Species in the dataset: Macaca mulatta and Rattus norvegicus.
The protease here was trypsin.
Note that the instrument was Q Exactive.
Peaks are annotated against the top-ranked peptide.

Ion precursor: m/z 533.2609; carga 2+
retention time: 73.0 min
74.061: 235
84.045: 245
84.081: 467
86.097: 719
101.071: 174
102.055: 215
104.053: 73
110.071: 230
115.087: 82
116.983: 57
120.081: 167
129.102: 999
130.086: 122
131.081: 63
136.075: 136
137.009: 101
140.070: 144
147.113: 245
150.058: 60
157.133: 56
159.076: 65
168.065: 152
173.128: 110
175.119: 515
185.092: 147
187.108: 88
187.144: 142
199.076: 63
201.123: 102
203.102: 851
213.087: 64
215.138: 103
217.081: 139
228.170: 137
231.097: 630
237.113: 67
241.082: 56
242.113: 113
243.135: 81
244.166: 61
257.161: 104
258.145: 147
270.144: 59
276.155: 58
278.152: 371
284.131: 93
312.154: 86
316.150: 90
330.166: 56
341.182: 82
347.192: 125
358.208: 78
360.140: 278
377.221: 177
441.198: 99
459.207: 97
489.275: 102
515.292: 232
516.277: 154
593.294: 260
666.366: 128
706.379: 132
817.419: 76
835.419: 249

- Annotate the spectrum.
  y1 +M at 150.058 | y2 +K at 278.152 | y3 +V at 377.221 | y5 +SE at 593.294 | y6 +I at 706.379 | y7 +E at 835.419 | b2 +TE at 231.097 | b3 +E at 360.140 | b2-H2O at 213.087 | a1 at 74.061 | a2 at 203.102 | int. EIS-H2O at 312.154 | int. SEV at 316.150 | int. EIS at 330.166 | int. EEIS at 459.207 | imm. E-H2O at 84.045 | imm. K-NH3 at 84.081 | imm. L/I at 86.097 | imm. E at 102.055 | imm. M at 104.053

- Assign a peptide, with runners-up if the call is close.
  * TEEISEVKM	very high

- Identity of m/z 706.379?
  The annotation at m/z 706.379 is y6, which stands for the last 6 residues (ISEVKM), charge 1+.